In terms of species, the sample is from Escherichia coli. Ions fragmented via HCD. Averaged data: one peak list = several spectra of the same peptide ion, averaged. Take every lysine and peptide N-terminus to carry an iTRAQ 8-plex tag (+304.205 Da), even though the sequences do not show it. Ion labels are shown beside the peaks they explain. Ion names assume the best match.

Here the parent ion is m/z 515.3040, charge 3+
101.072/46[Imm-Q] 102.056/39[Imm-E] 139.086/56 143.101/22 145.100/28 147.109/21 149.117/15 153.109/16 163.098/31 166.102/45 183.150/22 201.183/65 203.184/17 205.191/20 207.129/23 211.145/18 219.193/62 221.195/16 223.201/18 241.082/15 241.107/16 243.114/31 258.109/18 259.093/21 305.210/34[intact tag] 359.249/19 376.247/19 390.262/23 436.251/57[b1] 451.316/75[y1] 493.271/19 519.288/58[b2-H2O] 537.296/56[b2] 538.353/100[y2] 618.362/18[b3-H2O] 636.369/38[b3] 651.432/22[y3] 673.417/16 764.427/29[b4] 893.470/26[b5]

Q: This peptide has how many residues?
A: 8 residues in total.

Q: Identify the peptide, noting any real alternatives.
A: MTVQELSK
Reliability: 99%
Other possibilities: none close

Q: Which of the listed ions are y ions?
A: y1, y2 and y3.

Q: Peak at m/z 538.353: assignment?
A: The annotation at m/z 538.353 is y2, which stands for the last 2 residues (SK), charge 1+.

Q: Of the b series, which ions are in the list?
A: b1, b2, b3, b4 and b5.